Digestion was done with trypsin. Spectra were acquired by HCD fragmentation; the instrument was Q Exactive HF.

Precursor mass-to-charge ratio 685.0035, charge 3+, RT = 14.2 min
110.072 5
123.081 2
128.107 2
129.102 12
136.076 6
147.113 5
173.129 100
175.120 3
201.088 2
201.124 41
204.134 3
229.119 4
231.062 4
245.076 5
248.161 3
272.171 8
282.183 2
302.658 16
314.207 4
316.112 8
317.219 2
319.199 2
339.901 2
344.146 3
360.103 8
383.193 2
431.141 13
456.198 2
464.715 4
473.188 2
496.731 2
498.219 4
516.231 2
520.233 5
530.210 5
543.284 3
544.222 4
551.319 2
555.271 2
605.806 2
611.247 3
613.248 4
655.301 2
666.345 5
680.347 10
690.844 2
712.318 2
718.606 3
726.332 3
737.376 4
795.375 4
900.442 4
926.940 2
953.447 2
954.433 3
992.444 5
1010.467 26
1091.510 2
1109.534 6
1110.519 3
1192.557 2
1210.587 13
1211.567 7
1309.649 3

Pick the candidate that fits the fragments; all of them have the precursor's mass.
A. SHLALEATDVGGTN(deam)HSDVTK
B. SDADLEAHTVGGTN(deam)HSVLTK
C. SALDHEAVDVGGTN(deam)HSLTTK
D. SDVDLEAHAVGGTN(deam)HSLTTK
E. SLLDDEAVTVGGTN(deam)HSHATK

Candidate E. Number of matched b and y ions: 2 for A, 3 for B, 2 for C, 2 for D and 16 for E.

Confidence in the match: very high
Assignments:
  110.072 imm. H
  129.102 y_1-H2O
  147.113 y_1
  173.129 a_2
  201.088 int EA
  201.124 b_2
  229.119 int LD
  231.062 int DD
  245.076 int DE
  248.161 y_2
  314.207 b_3
  316.112 int DEA
  319.199 y_3
  344.146 int LDD
  360.103 int DDE
  431.141 int DDEA
  473.188 int LDDE
  496.731 y_10-H2O(2+)
  543.284 y_5
  555.271 y_11(2+)
  655.301 b_6-H2O
  680.347 y_6
  690.844 y_14(2+)
  726.332 b_7-H2O
  795.375 y_7
  926.940 y_18(2+)
  953.447 y_9
  1010.467 y_10
  1109.534 y_11
  1210.587 y_12
  1309.649 y_13